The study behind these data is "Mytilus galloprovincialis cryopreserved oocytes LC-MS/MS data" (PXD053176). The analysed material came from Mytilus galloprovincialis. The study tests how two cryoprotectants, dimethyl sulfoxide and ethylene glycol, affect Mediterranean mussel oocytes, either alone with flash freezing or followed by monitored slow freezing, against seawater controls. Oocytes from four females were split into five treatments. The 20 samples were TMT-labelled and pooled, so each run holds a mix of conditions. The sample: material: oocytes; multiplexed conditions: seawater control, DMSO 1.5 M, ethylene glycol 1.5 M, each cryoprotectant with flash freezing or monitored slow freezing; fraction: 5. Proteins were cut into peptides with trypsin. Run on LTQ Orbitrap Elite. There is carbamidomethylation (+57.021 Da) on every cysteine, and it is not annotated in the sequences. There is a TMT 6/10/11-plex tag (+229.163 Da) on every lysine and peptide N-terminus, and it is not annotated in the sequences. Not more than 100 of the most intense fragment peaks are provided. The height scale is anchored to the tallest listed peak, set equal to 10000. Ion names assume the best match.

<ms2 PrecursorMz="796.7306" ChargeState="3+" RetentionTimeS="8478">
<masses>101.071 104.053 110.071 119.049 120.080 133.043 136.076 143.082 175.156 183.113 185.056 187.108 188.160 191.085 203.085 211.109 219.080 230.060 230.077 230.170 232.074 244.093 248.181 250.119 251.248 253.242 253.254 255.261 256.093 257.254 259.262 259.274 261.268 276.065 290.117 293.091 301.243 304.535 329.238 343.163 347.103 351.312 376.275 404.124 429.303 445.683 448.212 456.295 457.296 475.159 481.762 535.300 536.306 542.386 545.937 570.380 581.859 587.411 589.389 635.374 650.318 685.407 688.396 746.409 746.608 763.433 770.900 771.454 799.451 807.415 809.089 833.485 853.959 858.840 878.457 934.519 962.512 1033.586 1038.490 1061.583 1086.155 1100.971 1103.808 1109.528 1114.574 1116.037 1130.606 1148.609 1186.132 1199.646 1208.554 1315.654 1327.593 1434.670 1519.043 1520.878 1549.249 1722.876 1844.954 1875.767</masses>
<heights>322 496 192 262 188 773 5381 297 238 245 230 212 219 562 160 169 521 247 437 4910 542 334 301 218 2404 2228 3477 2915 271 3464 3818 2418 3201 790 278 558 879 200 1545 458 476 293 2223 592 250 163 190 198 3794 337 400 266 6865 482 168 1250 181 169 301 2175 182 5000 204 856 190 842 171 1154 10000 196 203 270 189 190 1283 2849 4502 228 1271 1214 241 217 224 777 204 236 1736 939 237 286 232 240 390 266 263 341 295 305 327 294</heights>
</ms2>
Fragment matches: 376.28 -> y1; 536.31 -> y2; 635.37 -> y3; 763.43 -> y4; 878.46 -> y5; 1038.49 -> y6; 1109.53 -> y7; 1327.59 -> y9; 329.24 -> b1; 457.30 -> b2; 570.38 -> b3; 685.41 -> b4; 799.45 -> b5; 962.51 -> b6; 1061.58 -> b7; 1148.61 -> b8; 746.41 -> y4-NH3; 1130.61 -> b8-H2O; 301.24 -> a1; 429.30 -> a2; 542.39 -> a3; 771.45 -> a5; 934.52 -> a6; 1033.59 -> a7; 187.11 -> VS internal; 191.09 -> SM-CO internal; 203.09 -> MA internal; 219.08 -> SM internal; 230.08 -> DN internal; 232.07 -> AC internal; 244.09 -> DQ internal; 276.07 -> CD internal; 290.12 -> SMA internal; 343.16 -> IDN internal; 347.10 -> ACD internal; 404.12 -> CDQ internal; 475.16 -> ACDQ internal; 101.07 -> Imm-Q; 104.05 -> Imm-M; 133.04 -> Imm-C(cam); 136.08 -> Imm-Y; 230.17 -> intact tag
First choice: VQIDNYVSMACDQVCK (near certain)
Modified residues: only the fixed ones
Calculated monoisotopic mass: 2387.1689 Da
Error: +0.4 ppm
Share of listed intensity explained: 66%
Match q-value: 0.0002
Source protein: Reticulon-1 (MGAL_10B056661, A0A8B6EBK2)
Residues: 28-43
Organism: Mytilus galloprovincialis
Neutral mass: 2387.170 Da